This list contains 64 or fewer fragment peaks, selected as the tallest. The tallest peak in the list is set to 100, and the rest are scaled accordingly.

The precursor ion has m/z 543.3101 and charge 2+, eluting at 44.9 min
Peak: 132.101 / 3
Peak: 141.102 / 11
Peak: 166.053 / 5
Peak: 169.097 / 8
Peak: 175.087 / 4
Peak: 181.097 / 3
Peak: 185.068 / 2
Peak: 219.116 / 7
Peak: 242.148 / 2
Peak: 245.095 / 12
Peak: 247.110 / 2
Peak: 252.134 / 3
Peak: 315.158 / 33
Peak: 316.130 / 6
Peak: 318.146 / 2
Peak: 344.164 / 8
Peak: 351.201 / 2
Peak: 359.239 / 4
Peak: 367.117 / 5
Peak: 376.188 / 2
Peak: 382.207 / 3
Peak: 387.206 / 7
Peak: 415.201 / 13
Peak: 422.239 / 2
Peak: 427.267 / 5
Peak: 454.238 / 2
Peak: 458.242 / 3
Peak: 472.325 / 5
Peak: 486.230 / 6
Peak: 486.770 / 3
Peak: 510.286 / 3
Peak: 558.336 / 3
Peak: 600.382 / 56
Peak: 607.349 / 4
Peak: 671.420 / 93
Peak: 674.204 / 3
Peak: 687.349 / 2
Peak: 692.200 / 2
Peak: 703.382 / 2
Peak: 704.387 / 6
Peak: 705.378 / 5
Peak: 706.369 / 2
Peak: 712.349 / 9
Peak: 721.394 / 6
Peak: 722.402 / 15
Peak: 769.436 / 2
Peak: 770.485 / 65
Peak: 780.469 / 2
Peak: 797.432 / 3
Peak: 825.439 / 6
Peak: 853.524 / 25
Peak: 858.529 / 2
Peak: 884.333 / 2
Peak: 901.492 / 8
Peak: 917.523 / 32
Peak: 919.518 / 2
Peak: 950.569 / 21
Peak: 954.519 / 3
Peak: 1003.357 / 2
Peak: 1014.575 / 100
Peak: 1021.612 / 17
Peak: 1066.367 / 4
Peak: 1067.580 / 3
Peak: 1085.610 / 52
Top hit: APM(ox)VAGALARL
Confidence in the match: 99%
Modified residues: oxidation on M3 | Molecular formula: C47H84N14O13S | Theoretical neutral mass: 1084.6063 Da | Mass error: -0.6 ppm | Intensity explained: 71% | Bonds covered: 8 of 10 | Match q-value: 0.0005 | Protein: Mitochondrial glutathione transporter SLC25A39 (SLC25A39, Q9BZJ4) | Species: Homo sapiens | Measured neutral mass: 1084.606 Da
Annotation: 132.10 (y1) | 141.10 (a2) | 169.10 (b2) | 219.12 (M(ox)V-CO internal) | 242.15 (GAL internal) | 245.10 (PM(ox) internal) | 247.11 (M(ox)V internal) | 252.13 (b3-CH4SO) | 316.13 (b3) | 318.15 (M(ox)VA internal) | 344.16 (PM(ox)V internal) | 351.20 (b4-CH4SO) | 359.24 (y3) | 387.21 (a4) | 415.20 (b4) | 422.24 (b5-CH4SO) | 472.33 (y4) | 600.38 (y6) | 671.42 (y7) | 770.49 (y8) | 853.52 (y9-CH4SO) | 917.52 (y9) | 954.52 (b10) | 1014.58 (y10) | 1085.61 (parent)

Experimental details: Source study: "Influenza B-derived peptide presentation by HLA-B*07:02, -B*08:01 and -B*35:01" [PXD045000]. Source organism: Homo sapiens. Sample details: strain: C1R.B*07:02; material: B-lymphoblastoid cells; genotype: transfected with HLA-B*07:02; treatment: uninfected; extract: HLA class I peptides immunopurified with W6/32 antibody; fraction: pool 5. Take into account that no protease digestion was applied to these peptides. The peptides were measured on Q Exactive.